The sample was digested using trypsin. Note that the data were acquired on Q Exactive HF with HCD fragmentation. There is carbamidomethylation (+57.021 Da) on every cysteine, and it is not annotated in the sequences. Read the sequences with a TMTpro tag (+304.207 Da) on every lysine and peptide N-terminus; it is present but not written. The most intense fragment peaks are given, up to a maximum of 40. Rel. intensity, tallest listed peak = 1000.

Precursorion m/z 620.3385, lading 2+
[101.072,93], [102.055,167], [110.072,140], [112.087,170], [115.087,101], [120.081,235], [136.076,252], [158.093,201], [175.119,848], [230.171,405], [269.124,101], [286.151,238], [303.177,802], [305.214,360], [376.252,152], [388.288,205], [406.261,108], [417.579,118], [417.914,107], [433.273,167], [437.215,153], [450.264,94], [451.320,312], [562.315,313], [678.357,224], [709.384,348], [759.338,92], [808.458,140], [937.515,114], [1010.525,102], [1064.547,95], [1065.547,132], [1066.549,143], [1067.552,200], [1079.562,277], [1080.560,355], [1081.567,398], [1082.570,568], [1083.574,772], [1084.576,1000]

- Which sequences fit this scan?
  - QEFVEQR, probability 0.99

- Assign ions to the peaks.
  175.119 (y1), 303.177 (y2), 305.214 (tag ion), 709.384 (b3), 562.315 (b2), 286.151 (y2-NH3), 120.081 (immonium F), 678.357 (y5), 158.093 (y1-NH3), 112.087 (immonium R-NH3), 433.273 (b1), 102.055 (immonium E), 1066.549 (b6 13C), 808.458 (b4), 1065.547 (b6), 101.072 (immonium Q)

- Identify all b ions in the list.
  b1, b2, b3, b4 and b6.